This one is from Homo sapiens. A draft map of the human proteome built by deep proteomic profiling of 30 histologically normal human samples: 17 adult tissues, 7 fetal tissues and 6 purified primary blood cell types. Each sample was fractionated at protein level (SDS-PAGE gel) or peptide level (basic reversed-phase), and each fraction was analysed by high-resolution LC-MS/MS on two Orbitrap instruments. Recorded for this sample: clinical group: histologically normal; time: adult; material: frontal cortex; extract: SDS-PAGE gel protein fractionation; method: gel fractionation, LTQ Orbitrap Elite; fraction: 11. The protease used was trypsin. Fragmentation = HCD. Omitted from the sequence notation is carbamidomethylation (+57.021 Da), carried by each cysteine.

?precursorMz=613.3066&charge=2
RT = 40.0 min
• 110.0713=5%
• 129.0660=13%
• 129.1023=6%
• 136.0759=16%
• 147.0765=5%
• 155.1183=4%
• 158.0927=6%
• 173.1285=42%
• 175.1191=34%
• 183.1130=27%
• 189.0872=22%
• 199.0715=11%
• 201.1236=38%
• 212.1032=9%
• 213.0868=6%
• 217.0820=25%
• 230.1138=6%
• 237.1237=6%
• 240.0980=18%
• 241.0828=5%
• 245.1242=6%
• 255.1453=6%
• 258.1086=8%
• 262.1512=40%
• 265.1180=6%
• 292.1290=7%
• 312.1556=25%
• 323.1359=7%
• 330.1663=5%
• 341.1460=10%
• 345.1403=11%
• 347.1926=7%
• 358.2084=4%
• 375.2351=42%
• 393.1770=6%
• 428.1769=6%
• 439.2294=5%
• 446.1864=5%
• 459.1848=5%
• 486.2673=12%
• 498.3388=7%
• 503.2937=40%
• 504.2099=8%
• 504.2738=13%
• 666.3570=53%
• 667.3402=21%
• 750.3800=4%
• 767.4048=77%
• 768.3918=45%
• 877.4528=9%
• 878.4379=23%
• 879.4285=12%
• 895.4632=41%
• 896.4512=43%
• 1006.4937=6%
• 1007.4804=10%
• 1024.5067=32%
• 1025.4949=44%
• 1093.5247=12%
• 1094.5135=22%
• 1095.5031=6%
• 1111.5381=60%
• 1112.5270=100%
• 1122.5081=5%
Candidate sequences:
- ISEQ[Deamidated]TYQLSR [fair]
- ISEQTYQ[Deamidated]LSR [speculative]
- ISEQTYQLSR selected as M+1 [speculative]
Protein match: Syntaxin-binding protein 1 (STXBP1, P61764) | Location: 468-477 | Organism: Homo sapiens | Observed mass: 1224.599 Da
Ion assignments, taking the likeliest candidate:
• 110.0713=5% (?)
• 129.0660=13% (?)
• 129.1023=6% (?)
• 136.0759=16% (Imm-Y)
• 147.0765=5% (?)
• 155.1183=4% (?)
• 158.0927=6% (y1-NH3)
• 173.1285=42% (a2)
• 175.1191=34% (y1)
• 183.1130=27% (b2-H2O)
• 189.0872=22% (internal SE-CO)
• 199.0715=11% (internal SE-H2O)
• 201.1236=38% (b2)
• 212.1032=9% (?)
• 213.0868=6% (?)
• 217.0820=25% (internal SE)
• 230.1138=6% (?)
• 237.1237=6% (internal TY-CO)
• 240.0980=18% (?)
• 241.0828=5% (?)
• 245.1242=6% (y2-NH3)
• 255.1453=6% (?)
• 258.1086=8% (?)
• 262.1512=40% (y2)
• 265.1180=6% (internal TY)
• 292.1290=7% (internal YQ)
• 312.1556=25% (b3-H2O)
• 323.1359=7% (?)
• 330.1663=5% (b3)
• 341.1460=10% (?)
• 345.1403=11% (?)
• 347.1926=7% (?)
• 358.2084=4% (y3-NH3)
• 375.2351=42% (y3)
• 393.1770=6% (internal TYQ)
• 428.1769=6% (?)
• 439.2294=5% (?)
• 446.1864=5% (?)
• 459.1848=5% (?)
• 486.2673=12% (y4-NH3)
• 498.3388=7% (?)
• 503.2937=40% (y4)
• 504.2099=8% (?)
• 504.2738=13% (?)
• 666.3570=53% (y5)
• 667.3402=21% (?)
• 750.3800=4% (y6-NH3)
• 767.4048=77% (y6)
• 768.3918=45% (?)
• 877.4528=9% (?)
• 878.4379=23% (y7-H2O)
• 879.4285=12% (y7-NH3)
• 895.4632=41% (?)
• 896.4512=43% (y7)
• 1006.4937=6% (?)
• 1007.4804=10% (y8-H2O)
• 1024.5067=32% (?)
• 1025.4949=44% (y8)
• 1093.5247=12% (?)
• 1094.5135=22% (y9-H2O)
• 1095.5031=6% (y9-NH3)
• 1111.5381=60% (?)
• 1112.5270=100% (y9)
• 1122.5081=5% (?)